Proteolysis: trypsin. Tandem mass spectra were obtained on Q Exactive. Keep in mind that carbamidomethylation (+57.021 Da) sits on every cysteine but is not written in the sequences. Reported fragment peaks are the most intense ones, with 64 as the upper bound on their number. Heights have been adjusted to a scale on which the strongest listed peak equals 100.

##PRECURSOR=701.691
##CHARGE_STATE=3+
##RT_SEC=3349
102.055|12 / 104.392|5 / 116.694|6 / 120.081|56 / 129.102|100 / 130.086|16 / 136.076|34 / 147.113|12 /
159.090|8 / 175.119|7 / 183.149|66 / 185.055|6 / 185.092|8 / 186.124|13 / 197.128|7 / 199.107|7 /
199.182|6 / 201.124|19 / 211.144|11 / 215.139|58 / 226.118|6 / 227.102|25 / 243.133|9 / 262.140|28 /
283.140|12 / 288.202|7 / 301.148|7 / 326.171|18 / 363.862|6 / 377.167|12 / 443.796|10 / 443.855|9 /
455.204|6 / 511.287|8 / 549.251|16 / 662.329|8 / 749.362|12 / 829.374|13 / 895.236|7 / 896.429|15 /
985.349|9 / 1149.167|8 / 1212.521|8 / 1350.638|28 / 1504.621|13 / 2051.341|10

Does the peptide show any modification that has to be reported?
Negative.

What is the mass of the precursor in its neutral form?
First m/z − 1.00728, then × 3: 2102.051 Da.

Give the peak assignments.
147.113 → y1 +K
262.140 → y2 +D
377.167 → y3 +D
549.251 → y5 +TA
662.329 → y6 +I
749.362 → y7 +S
896.429 → y8 +F
1350.638 → y12
243.133 → b2 +EL
129.102 → y1-H2O
130.086 → y1-NH3
102.055 → a1
215.139 → a2
301.148 → internal-DGK
326.171 → internal-PID
511.287 → internal-PIDGK
120.081 → F immonium

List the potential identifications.
ELPIDGKPEVEFSITADDK - 99%

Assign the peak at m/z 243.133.
It is b2 at m/z 243.133: the first 2 residues (EL), charge 1+.